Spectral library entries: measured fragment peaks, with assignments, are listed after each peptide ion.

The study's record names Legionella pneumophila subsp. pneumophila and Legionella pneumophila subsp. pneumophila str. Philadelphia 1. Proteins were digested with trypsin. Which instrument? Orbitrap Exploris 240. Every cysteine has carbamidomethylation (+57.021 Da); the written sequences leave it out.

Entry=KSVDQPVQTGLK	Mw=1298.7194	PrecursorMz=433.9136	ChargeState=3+
| peak_mz | INTENSITY (%) | Ion |
| ---: | ---: | ---: |
| 120.081 | 97 |  |
| 129.066 | 19 |  |
| 129.102 | 62 | y1-H2O |
| 130.086 | 26 | y1-NH3 |
| 136.075 | 33 |  |
| 143.118 | 9 |  |
| 145.060 | 6 |  |
| 147.113 | 44 | y1 |
| 159.113 | 6 | y3^2+ |
| 164.071 | 19 |  |
| 169.133 | 48 | int. PV-CO |
| 175.118 | 10 |  |
| 187.108 | 8 | int. SV |
| 195.114 | 6 |  |
| 197.128 | 9 | int. PV |
| 198.123 | 7 | b2-H2O |
| 199.108 | 7 | b2-NH3 |
| 207.113 | 10 |  |
| 212.102 | 7 | int. QT-H2O |
| 212.139 | 7 |  |
| 230.113 | 9 | int. QT |
| 244.165 | 11 |  |
| 255.109 | 10 |  |
| 260.197 | 12 | y2 |
| 273.625 | 6 |  |
| 279.648 | 13 | b5^2+ |
| 293.114 | 13 |  |
| 296.659 | 12 |  |
| 297.193 | 9 | b3-H2O |
| 305.664 | 27 |  |
| 310.140 | 9 |  |
| 315.202 | 20 | b3 |
| 317.217 | 30 | y3 |
| 325.186 | 8 | int. QPV |
| 328.171 | 7 | b6^2+ |
| 355.199 | 14 |  |
| 371.726 | 36 | y7^2+ |
| 382.207 | 7 |  |
| 384.219 | 16 |  |
| 400.220 | 10 | int. QTGL |
| 412.220 | 15 | b4-H2O |
| 418.265 | 54 | y4 |
| 426.248 | 9 |  |
| 430.231 | 51 | b4 |
| 431.229 | 7 |  |
| 447.255 | 50 |  |
| 455.236 | 17 |  |
| 458.184 | 8 |  |
| 511.291 | 13 |  |
| 523.252 | 9 |  |
| 528.315 | 38 | y5-H2O |
| 529.299 | 69 | y5-NH3 |
| 540.280 | 16 | b5-H2O |
| 541.263 | 69 | b5-NH3 |
| 546.240 | 14 |  |
| 546.328 | 92 | y5 |
| 547.325 | 20 |  |
| 558.288 | 100 | b5 |
| 618.301 | 9 |  |
| 645.391 | 41 | y6 |
| 709.310 | 12 |  |
| 737.385 | 9 | b7-NH3 |
| 742.443 | 55 | y7 |
| 754.405 | 7 | b7 |
//
Estimated confidence: 99%

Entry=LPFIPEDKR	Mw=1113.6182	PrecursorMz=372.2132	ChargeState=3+
| peak_mz | INTENSITY (%) | Ion |
| ---: | ---: | ---: |
| 120.080 | 22 | immonium F |
| 128.071 | 2 |  |
| 129.102 | 3 |  |
| 143.597 | 4 | y2-NH3^2+ |
| 152.110 | 3 | y2^2+ |
| 175.119 | 20 | y1 |
| 183.149 | 9 | a2 |
| 209.623 | 12 | y3^2+ |
| 211.144 | 4 | b2 |
| 217.133 | 39 | int. PF-CO |
| 227.102 | 2 | int. PE |
| 233.164 | 34 | int. FI-CO |
| 245.128 | 68 | int. PF |
| 261.159 | 4 | int. FI |
| 269.978 | 2 |  |
| 285.009 | 8 |  |
| 286.009 | 16 |  |
| 287.008 | 4 |  |
| 298.075 | 3 |  |
| 303.214 | 54 | y2 |
| 304.659 | 3 |  |
| 306.819 | 2 |  |
| 322.672 | 50 | y5^2+ |
| 334.518 | 41 | y8^3+ |
| 342.128 | 5 | int. PED |
| 356.071 | 27 |  |
| 357.067 | 9 |  |
| 358.214 | 17 | b3 |
| 379.216 | 7 | y6^2+ |
| 401.209 | 2 | y3-NH3 |
| 418.240 | 11 | y3 |
| 418.489 | 2 |  |
| 452.752 | 3 | y7^2+ |
| 501.277 | 4 | y8^2+ |
| 530.805 | 2 |  |
| 547.283 | 8 | y4 |
| 626.322 | 3 | y5-H2O |
| 627.313 | 3 | y5-NH3 |
| 644.336 | 100 | y5 |
| 659.516 | 2 |  |
| 757.418 | 13 | y6 |
| 904.484 | 10 | y7 |
//
Estimated confidence: 99%

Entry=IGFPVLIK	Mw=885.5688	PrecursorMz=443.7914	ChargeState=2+
| peak_mz | INTENSITY (%) | Ion |
| ---: | ---: | ---: |
| 120.080 | 100 | immonium F |
| 129.102 | 6 | y1-H2O |
| 132.083 | 4 |  |
| 143.118 | 10 | a2 |
| 147.112 | 10 | y1 |
| 169.133 | 11 | int. PV-CO |
| 171.112 | 24 | b2 |
| 197.128 | 15 | int. PV |
| 213.160 | 4 | int. VL |
| 227.175 | 4 | int. LI |
| 260.196 | 9 | y2 |
| 285.205 | 16 | y5^2+ |
| 302.150 | 6 | int. GFP |
| 310.212 | 35 | int. PVL |
| 336.428 | 5 |  |
| 373.281 | 18 | y3 |
| 395.303 | 6 |  |
| 401.220 | 9 | int. GFPV |
| 423.295 | 12 | int. PVLI |
| 472.354 | 6 | y4 |
| 486.306 | 9 | a5 |
| 514.301 | 18 | b5 |
| 569.399 | 57 | y5 |
| 627.385 | 7 | b6 |
| 716.472 | 17 | y6 |
| 773.490 | 70 | y7 |
//
Estimated confidence: 99%

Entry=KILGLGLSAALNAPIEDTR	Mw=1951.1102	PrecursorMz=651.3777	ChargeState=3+
| peak_mz | INTENSITY (%) | Ion |
| ---: | ---: | ---: |
| 129.102 | 12 |  |
| 143.118 | 4 | int. LG-CO |
| 157.133 | 3 |  |
| 158.093 | 5 | y1-NH3 |
| 171.112 | 4 | int. LG |
| 173.128 | 2 |  |
| 175.119 | 5 | y1 |
| 183.149 | 10 | int. PI-CO |
| 186.087 | 4 | int. NA |
| 197.164 | 3 |  |
| 199.180 | 6 | int. IL-CO |
| 211.144 | 4 | int. PI |
| 227.175 | 3 | int. IL |
| 228.134 | 10 | int. LN |
| 230.114 | 3 | int. SAA |
| 276.166 | 45 | y2 |
| 284.197 | 4 | int. ILG |
| 299.172 | 5 | int. ALN |
| 341.219 | 4 | int. LGLG |
| 355.269 | 3 | b3 |
| 359.029 | 3 |  |
| 365.690 | 28 | y6^2+ |
| 382.757 | 5 | b8-H2O^2+ |
| 391.194 | 5 | y3 |
| 400.218 | 2 |  |
| 401.206 | 5 | y7^2+ |
| 418.276 | 4 | b9-H2O^2+ |
| 426.306 | 2 |  |
| 454.298 | 2 |  |
| 455.213 | 6 | int. PIED |
| 462.795 | 4 | b10^2+ |
| 520.235 | 14 | y4 |
| 525.376 | 4 | b5 |
| 570.330 | 2 |  |
| 582.397 | 6 | b6 |
| 611.877 | 4 | b13^2+ |
| 612.373 | 5 | b13^2+ isotope |
| 633.320 | 15 | y5 |
| 683.411 | 3 |  |
| 695.481 | 6 | b7 |
| 713.356 | 4 |  |
| 722.462 | 3 |  |
| 730.373 | 100 | y6 |
| 764.502 | 6 | b8-H2O |
| 782.514 | 6 | b8 |
| 801.410 | 22 | y7 |
| 811.518 | 5 |  |
| 812.502 | 3 |  |
| 835.542 | 4 | b9-H2O |
| 853.550 | 15 | b9 |
| 858.469 | 5 |  |
| 896.585 | 5 |  |
| 898.420 | 10 | y8-NH3 |
| 906.579 | 3 | b10-H2O |
| 915.452 | 37 | y8 |
| 924.586 | 38 | b10 |
| 926.618 | 4 |  |
| 1011.497 | 4 |  |
| 1028.541 | 8 | y9 |
| 1037.671 | 11 | b11 |
| 1043.554 | 4 |  |
| 1082.550 | 3 | y10-NH3 |
| 1151.726 | 4 |  |
| 1222.760 | 4 | b13 |
//
Estimated confidence: 99%

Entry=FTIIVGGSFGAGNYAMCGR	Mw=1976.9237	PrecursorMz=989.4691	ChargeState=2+
| peak_mz | INTENSITY (%) | Ion |
| ---: | ---: | ---: |
| 120.080 | 7 | immonium F |
| 136.076 | 3 | immonium Y |
| 175.119 | 4 | y1 |
| 176.107 | 2 |  |
| 185.165 | 5 | int. IV-CO |
| 187.143 | 3 | int. TI-CO |
| 199.180 | 9 | int. II-CO |
| 213.160 | 5 | int. IV |
| 215.139 | 5 | int. TI |
| 221.128 | 6 | a2 |
| 227.175 | 8 | int. II |
| 231.113 | 22 | b2-H2O |
| 232.140 | 6 | y2 |
| 249.123 | 21 | b2 |
| 268.165 | 2 |  |
| 299.173 | 2 |  |
| 310.212 | 2 | int. TII-H2O |
| 316.202 | 2 |  |
| 317.185 | 2 |  |
| 328.222 | 7 | int. TII |
| 330.181 | 5 |  |
| 344.196 | 67 | b3-H2O |
| 348.192 | 4 |  |
| 362.207 | 25 | b3 |
| 381.248 | 3 |  |
| 392.171 | 8 | y3 |
| 416.253 | 2 |  |
| 427.291 | 2 | int. TIIV |
| 433.281 | 2 |  |
| 443.264 | 8 |  |
| 444.276 | 2 |  |
| 447.297 | 12 | a4 |
| 457.279 | 2 | b4-H2O |
| 461.275 | 5 |  |
| 475.291 | 15 | b4 |
| 494.333 | 2 |  |
| 500.286 | 2 |  |
| 518.296 | 2 |  |
| 523.211 | 7 | y4 |
| 546.365 | 2 | a5 |
| 556.346 | 2 | b5-H2O |
| 574.359 | 2 | b5 |
| 594.248 | 8 | y5 |
| 757.304 | 7 | y6 |
| 871.355 | 4 | y7 |
| 877.483 | 2 |  |
| 928.374 | 18 | y8 |
| 999.412 | 9 | y9 |
| 1039.399 | 2 | y10-NH3 |
| 1056.433 | 32 | y10 |
| 1203.502 | 18 | y11 |
| 1290.535 | 14 | y12 |
| 1347.557 | 24 | y13 |
| 1386.568 | 4 | y14-H2O |
| 1387.558 | 6 | y14-NH3 |
| 1404.579 | 100 | y14 |
| 1407.539 | 3 |  |
| 1485.639 | 2 | y15-H2O |
| 1486.621 | 3 | y15-NH3 |
| 1503.646 | 50 | y15 |
| 1506.630 | 2 |  |
| 1616.732 | 11 | y16 |
| 1729.831 | 2 |  |
| 1730.807 | 2 |  |
//
Estimated confidence: 99%